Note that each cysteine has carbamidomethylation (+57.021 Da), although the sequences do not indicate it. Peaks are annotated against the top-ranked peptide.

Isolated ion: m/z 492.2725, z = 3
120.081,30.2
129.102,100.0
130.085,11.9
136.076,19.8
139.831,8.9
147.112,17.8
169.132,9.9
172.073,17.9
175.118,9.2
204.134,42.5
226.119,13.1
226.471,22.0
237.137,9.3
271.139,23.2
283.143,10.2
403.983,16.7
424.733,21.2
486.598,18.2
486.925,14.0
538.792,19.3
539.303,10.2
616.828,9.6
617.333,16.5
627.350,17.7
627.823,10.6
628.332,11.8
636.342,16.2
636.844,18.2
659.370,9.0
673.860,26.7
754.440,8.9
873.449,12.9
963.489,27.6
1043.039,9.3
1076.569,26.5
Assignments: y1-H2O+ at 129.102, y2+ at 204.134, y8+ at 963.489, y12++ at 673.860, y9+ at 1076.569, internal NGV at 271.139, y7++ at 424.733, imm. Y at 136.076, y9++ at 538.792, b11++ M+1 at 636.844, precursor-NH3+++ at 486.598, internal NG at 172.073, y1+ at 147.112, b6+ at 627.350, b11++ at 636.342, b2-NH3+ at 226.119, y1-NH3+ at 130.085, b11-NH3++ at 627.823, b3-NH3+ at 283.143, y11++ at 616.828
Possible identities:
1. KNGVLDYLRPDGK - secure
PTMs: none
Formula: C65H107N19O20
Calculated monoisotopic mass: 1473.7940 Da
Error: +1.1 ppm
Intensity explained: 70%
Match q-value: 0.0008
Measured neutral mass: 1473.796 Da

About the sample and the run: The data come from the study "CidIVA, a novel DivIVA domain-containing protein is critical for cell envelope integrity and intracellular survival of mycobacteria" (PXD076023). The sample: organism: Mycobacterium smegmatis; material: cell lysate immunoprecipitate; treatment: anti-FLAG pull-down; time: 12 h growth. Proteolysis: trypsin. Fragmentation was carried out by HCD, with orbitrap as the instrument.